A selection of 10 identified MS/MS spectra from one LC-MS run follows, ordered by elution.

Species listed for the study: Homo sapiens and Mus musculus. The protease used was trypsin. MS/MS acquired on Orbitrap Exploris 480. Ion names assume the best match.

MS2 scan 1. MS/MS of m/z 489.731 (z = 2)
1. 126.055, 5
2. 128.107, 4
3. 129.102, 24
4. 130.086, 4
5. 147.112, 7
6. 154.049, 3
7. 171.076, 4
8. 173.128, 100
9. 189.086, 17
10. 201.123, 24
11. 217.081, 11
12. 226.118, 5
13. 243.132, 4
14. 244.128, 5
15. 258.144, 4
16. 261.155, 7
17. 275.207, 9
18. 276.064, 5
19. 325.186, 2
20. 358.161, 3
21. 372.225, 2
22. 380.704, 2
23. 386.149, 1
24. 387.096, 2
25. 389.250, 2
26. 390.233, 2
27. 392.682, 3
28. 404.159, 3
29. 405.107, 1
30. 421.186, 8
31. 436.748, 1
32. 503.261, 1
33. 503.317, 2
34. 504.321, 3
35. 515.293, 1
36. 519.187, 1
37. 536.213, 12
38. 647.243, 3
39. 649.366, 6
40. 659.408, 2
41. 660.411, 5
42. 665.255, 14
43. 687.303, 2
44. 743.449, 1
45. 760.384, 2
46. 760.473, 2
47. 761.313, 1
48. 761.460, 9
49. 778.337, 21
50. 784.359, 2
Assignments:
147.112 → y1
261.155 → y2
421.186 → y3
536.213 → y4
665.255 → y5
778.337 → y6
201.123 → b2
129.102 → y1-H2O
130.086 → y1-NH3
244.128 → y2-NH3
404.159 → y3-NH3
519.187 → y4-NH3
647.243 → y5-H2O
761.313 → y6-NH3
173.128 → a2
243.132 → internal-IE
276.064 → internal-DC[Carbamidomethyl]
358.161 → internal-IED
387.096 → internal-EDC[Carbamidomethyl]-H2O
405.107 → internal-EDC[Carbamidomethyl]
Interpretation: TVIEDC[Carbamidomethyl]NK
Match probability: 99%
Modifications: carbamidomethylation on C6 | Elemental formula: C39H67N11O16S | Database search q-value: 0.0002 | Protein: Kinetochore protein Nuf2 (NUF2, Q9BZD4) | Precursor neutral mass: 977.447 Da

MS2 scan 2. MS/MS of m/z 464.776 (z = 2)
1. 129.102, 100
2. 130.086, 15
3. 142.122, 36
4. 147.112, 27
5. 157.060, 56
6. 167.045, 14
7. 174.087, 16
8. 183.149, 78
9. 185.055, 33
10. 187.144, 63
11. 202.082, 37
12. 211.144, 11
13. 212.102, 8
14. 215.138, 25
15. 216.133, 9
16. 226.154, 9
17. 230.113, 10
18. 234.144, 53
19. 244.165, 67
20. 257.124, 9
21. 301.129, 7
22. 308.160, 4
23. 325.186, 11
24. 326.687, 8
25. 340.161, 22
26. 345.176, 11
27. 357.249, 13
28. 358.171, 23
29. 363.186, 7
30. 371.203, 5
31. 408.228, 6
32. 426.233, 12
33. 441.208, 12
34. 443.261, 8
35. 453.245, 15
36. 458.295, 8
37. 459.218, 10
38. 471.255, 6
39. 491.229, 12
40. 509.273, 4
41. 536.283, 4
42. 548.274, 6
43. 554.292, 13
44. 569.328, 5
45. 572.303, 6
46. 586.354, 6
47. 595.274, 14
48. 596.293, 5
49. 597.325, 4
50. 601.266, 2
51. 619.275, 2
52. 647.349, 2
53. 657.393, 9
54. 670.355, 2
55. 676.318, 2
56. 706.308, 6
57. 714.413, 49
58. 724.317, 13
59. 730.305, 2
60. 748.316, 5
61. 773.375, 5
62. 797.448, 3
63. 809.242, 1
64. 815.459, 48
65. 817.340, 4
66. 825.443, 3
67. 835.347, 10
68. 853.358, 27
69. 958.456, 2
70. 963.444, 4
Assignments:
147.112 → y1
244.165 → y2
357.249 → y3
458.295 → y4
586.354 → y5
657.393 → y6
714.413 → y7
815.459 → y8
215.138 → b2
471.255 → b5
572.303 → b6
129.102 → y1-H2O
130.086 → y1-NH3
226.154 → y2-H2O
569.328 → y5-NH3
797.448 → y8-H2O
325.186 → b4-H2O
453.245 → b5-H2O
554.292 → b6-H2O
187.144 → a2
443.261 → a5
212.102 → internal-TGA-H2O
230.113 → internal-TGA
257.124 → internal-GAQ
358.171 → internal-TGAQ
Interpretation: ITGAQTLPK
Match probability: 99%
Modifications: none | Elemental formula: C41H73N11O13 | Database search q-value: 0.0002 | Precursor neutral mass: 927.537 Da

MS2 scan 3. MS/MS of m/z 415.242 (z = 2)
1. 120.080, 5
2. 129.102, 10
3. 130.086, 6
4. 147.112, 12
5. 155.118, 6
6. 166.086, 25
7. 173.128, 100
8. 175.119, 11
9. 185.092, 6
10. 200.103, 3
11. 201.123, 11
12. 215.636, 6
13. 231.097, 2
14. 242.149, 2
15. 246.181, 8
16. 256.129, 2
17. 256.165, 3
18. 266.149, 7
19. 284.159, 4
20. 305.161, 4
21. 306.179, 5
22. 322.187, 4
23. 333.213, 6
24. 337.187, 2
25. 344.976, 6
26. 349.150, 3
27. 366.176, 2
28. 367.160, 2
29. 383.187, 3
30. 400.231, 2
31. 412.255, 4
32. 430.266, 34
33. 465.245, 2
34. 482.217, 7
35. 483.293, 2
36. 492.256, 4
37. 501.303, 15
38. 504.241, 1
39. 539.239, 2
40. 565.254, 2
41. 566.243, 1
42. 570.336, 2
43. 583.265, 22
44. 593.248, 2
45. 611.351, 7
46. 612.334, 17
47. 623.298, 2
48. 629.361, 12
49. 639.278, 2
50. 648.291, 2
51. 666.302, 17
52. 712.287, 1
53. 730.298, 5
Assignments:
147.112 → y1
246.181 → y2
333.213 → y3
430.266 → y4
215.636 → y4 2+
501.303 → y5
629.361 → y6
201.123 → b2
129.102 → y1-H2O
130.086 → y1-NH3
412.255 → y4-H2O
483.293 → y5-H2O
242.149 → y5-H2O 2+
611.351 → y6-H2O
612.334 → y6-NH3
306.179 → y6-H2O 2+
173.128 → a2
185.092 → internal-PS
200.103 → internal-QA
256.129 → internal-APS
266.149 → internal-PSV-H2O
284.159 → internal-PSV
Interpretation: SLQAPSVK
Match probability: 99%
Modifications: none | Elemental formula: C36H64N10O12 | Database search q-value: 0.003 | Protein: Kinetochore protein NDC80 homolog (NDC80, O14777) | Precursor neutral mass: 828.469 Da

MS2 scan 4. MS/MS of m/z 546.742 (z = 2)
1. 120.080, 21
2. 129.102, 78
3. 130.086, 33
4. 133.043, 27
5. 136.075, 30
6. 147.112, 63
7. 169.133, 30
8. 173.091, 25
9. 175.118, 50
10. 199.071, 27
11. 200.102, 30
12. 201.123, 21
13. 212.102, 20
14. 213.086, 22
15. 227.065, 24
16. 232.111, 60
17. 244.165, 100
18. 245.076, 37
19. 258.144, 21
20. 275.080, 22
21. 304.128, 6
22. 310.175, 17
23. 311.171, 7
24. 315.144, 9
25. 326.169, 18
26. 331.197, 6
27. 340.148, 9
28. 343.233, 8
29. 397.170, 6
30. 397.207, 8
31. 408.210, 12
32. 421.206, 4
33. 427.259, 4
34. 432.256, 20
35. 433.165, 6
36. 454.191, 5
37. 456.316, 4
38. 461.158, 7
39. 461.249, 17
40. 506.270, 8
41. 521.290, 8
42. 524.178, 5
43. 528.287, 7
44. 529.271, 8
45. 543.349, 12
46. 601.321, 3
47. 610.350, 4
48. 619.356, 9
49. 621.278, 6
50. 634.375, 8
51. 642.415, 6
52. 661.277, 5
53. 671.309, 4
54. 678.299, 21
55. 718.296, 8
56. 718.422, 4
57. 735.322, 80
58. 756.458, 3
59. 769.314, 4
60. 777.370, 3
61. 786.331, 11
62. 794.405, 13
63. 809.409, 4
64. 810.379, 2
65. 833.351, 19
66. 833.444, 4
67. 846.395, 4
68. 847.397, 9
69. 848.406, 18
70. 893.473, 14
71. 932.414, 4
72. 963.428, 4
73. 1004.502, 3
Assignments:
147.112 → y1
461.249 → y3
621.278 → y4
678.299 → y5
735.322 → y6
848.406 → y7
963.428 → y8
245.076 → b2
129.102 → y1-H2O
130.086 → y1-NH3
258.144 → y2-NH3
661.277 → y5-NH3
718.296 → y6-NH3
227.065 → b2-H2O
340.148 → b3-H2O
397.170 → b4-H2O
454.191 → b5-H2O
275.080 → internal-GGC[Carbamidomethyl]
461.158 → internal-GGC[Carbamidomethyl]W
133.043 → imm C(cam)
Interpretation: EDLGGC[Carbamidomethyl]WQK
Match probability: 99%
Modifications: carbamidomethylation on C6 | Elemental formula: C46H69N13O16S | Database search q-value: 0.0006 | Precursor neutral mass: 1091.469 Da

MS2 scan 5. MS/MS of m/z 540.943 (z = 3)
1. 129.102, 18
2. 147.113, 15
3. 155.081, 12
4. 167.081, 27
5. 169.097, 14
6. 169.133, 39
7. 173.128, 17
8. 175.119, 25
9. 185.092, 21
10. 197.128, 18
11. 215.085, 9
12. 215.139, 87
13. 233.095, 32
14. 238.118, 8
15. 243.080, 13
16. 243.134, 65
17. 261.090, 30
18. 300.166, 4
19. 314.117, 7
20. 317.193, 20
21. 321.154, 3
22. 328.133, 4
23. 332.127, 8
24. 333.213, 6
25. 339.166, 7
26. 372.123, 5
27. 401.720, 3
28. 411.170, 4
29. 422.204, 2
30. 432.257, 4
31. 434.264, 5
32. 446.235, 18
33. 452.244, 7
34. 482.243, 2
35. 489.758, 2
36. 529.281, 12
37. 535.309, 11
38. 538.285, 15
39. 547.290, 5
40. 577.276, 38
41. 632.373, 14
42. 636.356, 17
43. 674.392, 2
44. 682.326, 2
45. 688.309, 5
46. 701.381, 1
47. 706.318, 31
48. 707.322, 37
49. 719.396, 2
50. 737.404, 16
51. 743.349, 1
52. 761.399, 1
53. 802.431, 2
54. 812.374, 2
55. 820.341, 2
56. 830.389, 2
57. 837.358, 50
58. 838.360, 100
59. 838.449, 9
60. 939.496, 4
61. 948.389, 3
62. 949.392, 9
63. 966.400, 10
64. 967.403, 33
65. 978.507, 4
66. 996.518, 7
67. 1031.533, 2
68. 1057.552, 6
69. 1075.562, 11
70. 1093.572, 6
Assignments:
147.113 → y1
333.213 → y3
434.264 → y4
535.309 → y5
636.356 → y6
737.404 → y7
838.449 → y8
939.496 → y9
996.518 → y10
1093.572 → y11
547.290 → y11 2+
261.090 → b2
332.127 → b3
682.326 → b7
129.102 → y1-H2O
719.396 → y7-H2O
978.507 → y10-H2O
489.758 → y10-H2O 2+
1075.562 → y11-H2O
538.285 → y11-H2O 2+
243.080 → b2-H2O
314.117 → b3-H2O
411.170 → b4-H2O
233.095 → a2
Interpretation: EMAPVPGTTTTTTSVK
Match probability: 99%
Modifications: none | Elemental formula: C68H117N17O26S | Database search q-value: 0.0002 | Protein: E3 ubiquitin-protein ligase BRE1B (RNF40, O75150) | Precursor neutral mass: 1619.807 Da
Probably mixed in: LEMEMEAAR [z=2] - y1 175.119, b2 243.134, y3 317.193, y4 446.235, y5 577.276, y6 706.318, y7 837.358, y8 966.400

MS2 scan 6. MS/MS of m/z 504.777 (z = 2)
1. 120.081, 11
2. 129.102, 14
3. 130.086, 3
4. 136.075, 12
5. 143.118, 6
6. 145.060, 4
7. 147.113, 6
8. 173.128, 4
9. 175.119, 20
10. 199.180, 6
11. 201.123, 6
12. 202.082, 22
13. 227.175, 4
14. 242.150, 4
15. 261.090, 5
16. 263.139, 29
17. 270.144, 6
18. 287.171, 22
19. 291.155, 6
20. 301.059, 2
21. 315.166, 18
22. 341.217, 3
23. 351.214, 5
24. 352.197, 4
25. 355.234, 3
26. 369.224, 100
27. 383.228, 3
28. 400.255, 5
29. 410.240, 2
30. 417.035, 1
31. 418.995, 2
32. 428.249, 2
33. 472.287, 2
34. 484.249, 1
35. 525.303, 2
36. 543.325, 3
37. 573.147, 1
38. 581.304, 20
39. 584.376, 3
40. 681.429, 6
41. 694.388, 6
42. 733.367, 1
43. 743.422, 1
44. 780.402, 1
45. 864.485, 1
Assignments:
175.119 → y1
369.224 → y3
484.249 → y4
581.304 → y5
291.155 → y5 2+
694.388 → y6
864.485 → y8
145.060 → b2
202.082 → b3
315.166 → b4
428.249 → b5
525.303 → b6
351.214 → y3-H2O
352.197 → y3-NH3
410.240 → b5-H2O
287.171 → a4
400.255 → a5
199.180 → internal-LL-CO
227.175 → internal-LL
341.217 → internal-GGLL
Interpretation: SGGLLPDPPR
Match probability: 99%
Modifications: none | Elemental formula: C44H73N13O14 | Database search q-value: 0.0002 | Protein: YLP motif-containing protein 1 (YLPM1, P49750) | Precursor neutral mass: 1007.539 Da

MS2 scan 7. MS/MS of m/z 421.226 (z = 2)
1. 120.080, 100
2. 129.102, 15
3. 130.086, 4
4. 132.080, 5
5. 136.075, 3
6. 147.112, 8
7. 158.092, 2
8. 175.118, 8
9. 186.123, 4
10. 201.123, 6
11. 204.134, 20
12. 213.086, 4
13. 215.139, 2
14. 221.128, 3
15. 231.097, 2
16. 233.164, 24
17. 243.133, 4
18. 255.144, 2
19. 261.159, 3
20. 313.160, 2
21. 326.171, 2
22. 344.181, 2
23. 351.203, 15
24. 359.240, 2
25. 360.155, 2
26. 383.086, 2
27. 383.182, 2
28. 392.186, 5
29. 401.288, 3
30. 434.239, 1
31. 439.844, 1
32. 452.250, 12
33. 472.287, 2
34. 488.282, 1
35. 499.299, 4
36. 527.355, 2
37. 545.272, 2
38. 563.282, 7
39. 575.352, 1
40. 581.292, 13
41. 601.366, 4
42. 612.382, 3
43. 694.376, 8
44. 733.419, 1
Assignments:
147.112 → y1
204.134 → y2
351.203 → y3
452.250 → y4
581.292 → y5
694.376 → y6
261.159 → b2
129.102 → y1-H2O
130.086 → y1-NH3
186.123 → y2-H2O
434.239 → y4-H2O
563.282 → y5-H2O
233.164 → a2
213.086 → internal-ET-H2O
215.139 → internal-LE-CO
231.097 → internal-ET
243.133 → internal-LE
326.171 → internal-LET-H2O
344.181 → internal-LET
120.080 → imm F
Interpretation: FLETFGK
Match probability: 99%
Modifications: none | Elemental formula: C41H60N8O11 | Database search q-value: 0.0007 | Protein: Intraflagellar transport protein 80 homolog (IFT80, Q9P2H3) | Precursor neutral mass: 840.437 Da

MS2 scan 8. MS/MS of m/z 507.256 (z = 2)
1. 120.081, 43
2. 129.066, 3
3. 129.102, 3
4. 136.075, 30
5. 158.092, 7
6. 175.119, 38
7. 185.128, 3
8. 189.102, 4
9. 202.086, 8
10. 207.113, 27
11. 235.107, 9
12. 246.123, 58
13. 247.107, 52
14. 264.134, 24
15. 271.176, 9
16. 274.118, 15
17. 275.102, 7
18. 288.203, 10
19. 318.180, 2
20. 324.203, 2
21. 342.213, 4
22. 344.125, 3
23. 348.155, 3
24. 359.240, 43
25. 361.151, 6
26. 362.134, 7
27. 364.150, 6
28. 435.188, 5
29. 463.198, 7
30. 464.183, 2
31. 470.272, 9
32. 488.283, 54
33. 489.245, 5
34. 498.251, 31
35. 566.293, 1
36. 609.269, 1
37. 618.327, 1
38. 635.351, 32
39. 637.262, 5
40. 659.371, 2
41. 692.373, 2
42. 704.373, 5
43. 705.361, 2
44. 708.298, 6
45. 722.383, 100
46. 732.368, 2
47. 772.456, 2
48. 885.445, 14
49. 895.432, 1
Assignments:
175.119 → y1
288.203 → y2
359.240 → y3
488.283 → y4
635.351 → y5
318.180 → y5 2+
722.383 → y6
885.445 → y7
158.092 → y1-NH3
271.176 → y2-NH3
342.213 → y3-NH3
470.272 → y4-H2O
618.327 → y5-NH3
704.373 → y6-H2O
705.361 → y6-NH3
274.118 → b2-H2O
275.102 → b2-NH3
361.151 → b3-H2O
362.134 → b3-NH3
637.262 → b5-H2O
708.298 → b6-H2O
264.134 → a2
498.251 → prec-H2O 2+
185.128 → internal-AL
207.113 → internal-SF-CO
235.107 → internal-SF
348.155 → internal-FEA
364.150 → internal-SFE
435.188 → internal-SFEA
120.081 → imm F
136.075 → imm Y
Interpretation: QYSFEALR
Match probability: 99%
Modifications: none | Elemental formula: C46H68N12O14 | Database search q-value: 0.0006 | Precursor neutral mass: 1012.497 Da

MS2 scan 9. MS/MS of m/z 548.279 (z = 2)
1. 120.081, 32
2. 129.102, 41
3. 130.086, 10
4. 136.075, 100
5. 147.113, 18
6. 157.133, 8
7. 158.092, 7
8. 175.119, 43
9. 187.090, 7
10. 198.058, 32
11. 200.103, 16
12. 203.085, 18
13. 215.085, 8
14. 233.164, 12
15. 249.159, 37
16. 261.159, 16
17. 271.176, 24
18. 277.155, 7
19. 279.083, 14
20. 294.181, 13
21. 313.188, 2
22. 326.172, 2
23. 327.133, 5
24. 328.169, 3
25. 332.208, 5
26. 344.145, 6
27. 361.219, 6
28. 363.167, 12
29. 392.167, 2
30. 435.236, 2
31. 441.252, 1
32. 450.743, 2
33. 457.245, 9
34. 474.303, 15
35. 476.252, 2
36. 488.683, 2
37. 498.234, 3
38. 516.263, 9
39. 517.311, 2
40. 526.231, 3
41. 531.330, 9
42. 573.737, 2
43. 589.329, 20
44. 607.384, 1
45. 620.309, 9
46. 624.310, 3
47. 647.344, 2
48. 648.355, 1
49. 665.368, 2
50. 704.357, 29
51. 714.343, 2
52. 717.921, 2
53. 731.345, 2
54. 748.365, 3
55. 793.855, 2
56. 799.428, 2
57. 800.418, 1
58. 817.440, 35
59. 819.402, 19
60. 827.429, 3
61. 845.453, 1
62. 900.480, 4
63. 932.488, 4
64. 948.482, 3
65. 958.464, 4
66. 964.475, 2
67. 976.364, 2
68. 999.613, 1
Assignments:
147.113 → y1
294.181 → y2
457.245 → y3
620.309 → y4
748.365 → y5
819.402 → y6
932.488 → y7
277.155 → b2
476.252 → b4
129.102 → y1-H2O
130.086 → y1-NH3
731.345 → y5-NH3
249.159 → a2
313.188 → internal-LAQ
363.167 → internal-AQY
526.231 → internal-AQYY
120.081 → imm F
136.075 → imm Y
Interpretation: YLAQYYFK
Match probability: 99%
Modifications: none | Elemental formula: C56H74N10O13 | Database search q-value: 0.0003 | Precursor neutral mass: 1094.543 Da

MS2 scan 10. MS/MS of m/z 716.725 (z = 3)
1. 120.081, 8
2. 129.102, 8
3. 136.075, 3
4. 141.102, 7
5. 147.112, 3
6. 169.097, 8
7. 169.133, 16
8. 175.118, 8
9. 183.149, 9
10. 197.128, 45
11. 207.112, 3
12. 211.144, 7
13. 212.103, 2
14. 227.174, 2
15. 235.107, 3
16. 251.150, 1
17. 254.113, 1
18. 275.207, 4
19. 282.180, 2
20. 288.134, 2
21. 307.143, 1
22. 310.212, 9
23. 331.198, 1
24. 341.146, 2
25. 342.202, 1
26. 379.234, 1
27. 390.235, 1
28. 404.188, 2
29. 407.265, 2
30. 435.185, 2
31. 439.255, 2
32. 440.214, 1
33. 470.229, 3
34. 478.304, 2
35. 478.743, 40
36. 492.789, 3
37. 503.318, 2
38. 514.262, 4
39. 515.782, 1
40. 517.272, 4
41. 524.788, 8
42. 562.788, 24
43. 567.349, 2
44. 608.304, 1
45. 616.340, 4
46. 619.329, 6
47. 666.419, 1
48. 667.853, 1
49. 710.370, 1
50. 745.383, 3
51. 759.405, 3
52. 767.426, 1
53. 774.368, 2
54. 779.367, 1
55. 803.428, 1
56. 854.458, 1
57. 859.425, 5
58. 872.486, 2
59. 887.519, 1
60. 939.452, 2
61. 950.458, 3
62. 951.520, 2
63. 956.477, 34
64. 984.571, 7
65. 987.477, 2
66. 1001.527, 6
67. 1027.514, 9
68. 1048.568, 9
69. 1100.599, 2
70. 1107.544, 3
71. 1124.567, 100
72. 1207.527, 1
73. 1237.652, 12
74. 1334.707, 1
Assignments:
147.112 → y1
275.207 → y2
390.235 → y3
503.318 → y4
951.520 → y8
1048.568 → y9
524.788 → y9 2+
235.107 → b2
435.185 → b4
759.405 → b7
872.486 → b8
1001.527 → b9
1100.599 → b10
129.102 → y1-H2O
887.519 → y8-CH4SO
984.571 → y9-CH4SO
492.789 → y9-CH4SO 2+
515.782 → y9-H2O 2+
288.134 → b3-H2O
207.112 → a2
120.081 → imm F
Interpretation: FSAEKPVIEVPSM[Oxidation]TILDKK
Match probability: 90%
Modifications: oxidation on M13 | Elemental formula: C97H162N22O30S | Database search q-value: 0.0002 | Precursor neutral mass: 2147.153 Da
Probably mixed in: VPIPAPNEVLNDR [z=2] - y1 175.118, b2 197.128, b3 310.212, y3 404.188, b4 407.265, b5 478.304, y4 517.272, y5 616.340, y6 745.383, y7 859.425, y8 956.477, y9 1027.514, y10 1124.567, y11 1237.652, y12 1334.707